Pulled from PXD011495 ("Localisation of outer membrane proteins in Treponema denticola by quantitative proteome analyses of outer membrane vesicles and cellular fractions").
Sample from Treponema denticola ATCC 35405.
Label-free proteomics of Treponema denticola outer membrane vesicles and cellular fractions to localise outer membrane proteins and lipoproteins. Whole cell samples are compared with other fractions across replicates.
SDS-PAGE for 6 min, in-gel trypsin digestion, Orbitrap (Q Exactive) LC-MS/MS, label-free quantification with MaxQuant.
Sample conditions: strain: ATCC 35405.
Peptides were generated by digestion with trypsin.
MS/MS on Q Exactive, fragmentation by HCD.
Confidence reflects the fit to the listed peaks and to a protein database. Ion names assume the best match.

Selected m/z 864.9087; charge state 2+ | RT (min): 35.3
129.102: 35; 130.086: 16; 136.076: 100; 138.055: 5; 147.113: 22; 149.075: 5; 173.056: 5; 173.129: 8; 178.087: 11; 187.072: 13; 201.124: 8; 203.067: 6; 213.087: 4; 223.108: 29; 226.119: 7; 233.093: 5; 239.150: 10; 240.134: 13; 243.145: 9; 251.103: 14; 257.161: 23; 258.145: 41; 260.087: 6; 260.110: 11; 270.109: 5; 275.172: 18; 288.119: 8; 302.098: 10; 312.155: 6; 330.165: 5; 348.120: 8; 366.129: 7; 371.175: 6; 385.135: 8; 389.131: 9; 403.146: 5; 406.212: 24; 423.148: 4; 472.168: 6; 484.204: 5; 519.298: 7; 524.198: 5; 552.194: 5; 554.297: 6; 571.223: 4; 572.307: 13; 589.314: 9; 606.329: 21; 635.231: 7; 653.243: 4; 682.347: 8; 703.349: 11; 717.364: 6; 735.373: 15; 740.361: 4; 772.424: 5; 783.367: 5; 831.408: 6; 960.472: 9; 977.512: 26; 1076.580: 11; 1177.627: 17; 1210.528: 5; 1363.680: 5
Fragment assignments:
129.10  y1-H2O
130.09  y1-NH3
136.08  immonium Y
147.11  y1
173.06  int DG
173.13  int TV-CO
187.07  int GE
201.12  int TV
203.07  int SD
223.11  a2
233.09  b2-H2O
243.15  int NK
251.10  b2
257.16  y2-H2O
258.15  y2-NH3
260.09  int SDG
270.11  int GET-H2O
275.17  y2
288.12  int GET
302.10  int DGE
312.16  int ETV-H2O
330.17  int ETV
348.12  b3-H2O
366.13  b3
389.13  int SDGE
403.15  int DGET
406.21  y3
423.15  b4
519.30  y4
524.20  a5
552.19  b5
589.31  y10++
606.33  y5
635.23  b6-H2O
653.24  b6
682.35  y12++
717.36  y6-H2O
735.37  y6
783.37  y14++
960.47  y8-NH3
977.51  y8
1076.58  y9
1177.63  y10
1210.53  b11
1363.68  y12
Assignment: YSDGETVNKESLMQK [confident]
Modifications: none
Monoisotopic mass: 1727.8036 Da
Precursor error: -0.4 ppm
Bond coverage: 13 of 14
From protein: Large ribosomal subunit protein uL15 (rplO, Q73PL3)
Position in protein: 87-101
Precursor neutral mass: 1727.803 Da
Order not fixed by the main ion series: N8-K9